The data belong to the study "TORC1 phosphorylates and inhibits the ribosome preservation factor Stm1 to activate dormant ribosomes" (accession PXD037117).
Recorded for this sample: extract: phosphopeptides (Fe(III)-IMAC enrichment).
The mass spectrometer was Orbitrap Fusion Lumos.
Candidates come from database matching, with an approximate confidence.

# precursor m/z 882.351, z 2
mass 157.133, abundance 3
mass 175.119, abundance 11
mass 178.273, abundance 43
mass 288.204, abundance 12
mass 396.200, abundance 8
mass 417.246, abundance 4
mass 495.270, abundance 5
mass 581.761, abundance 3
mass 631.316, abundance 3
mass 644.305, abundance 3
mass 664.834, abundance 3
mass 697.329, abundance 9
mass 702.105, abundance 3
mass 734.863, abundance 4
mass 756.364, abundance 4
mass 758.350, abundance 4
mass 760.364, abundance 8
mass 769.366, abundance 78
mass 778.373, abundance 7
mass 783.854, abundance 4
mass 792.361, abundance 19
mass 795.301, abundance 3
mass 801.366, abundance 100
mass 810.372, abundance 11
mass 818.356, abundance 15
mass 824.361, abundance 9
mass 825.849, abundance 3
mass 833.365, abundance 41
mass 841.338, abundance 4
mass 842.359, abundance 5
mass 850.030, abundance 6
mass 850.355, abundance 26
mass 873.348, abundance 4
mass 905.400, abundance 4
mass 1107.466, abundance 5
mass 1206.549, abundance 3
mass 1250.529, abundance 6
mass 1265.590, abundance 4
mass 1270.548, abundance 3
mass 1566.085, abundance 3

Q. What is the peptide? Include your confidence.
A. (ac)-ARGS(ph)VSDEEM(ox)M(ox)ELR [0.98]

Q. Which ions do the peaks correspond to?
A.
175.119	y1 +R
288.204	y2 +L
417.246	y3 +E
1270.548	y10
795.301	b7
905.400	y7-CH4SO
1107.466	y9-CH4SO
1206.549	y10-CH4SO
396.200	b4-H3PO4
495.270	b5-H3PO4
697.329	b7-H3PO4
833.365	parent-H3PO4 2+
850.355	parent-CH4SO 2+
873.348	parent-H2O 2+

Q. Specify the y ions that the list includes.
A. y1, y2, y3 and y10.

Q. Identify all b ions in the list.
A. b7.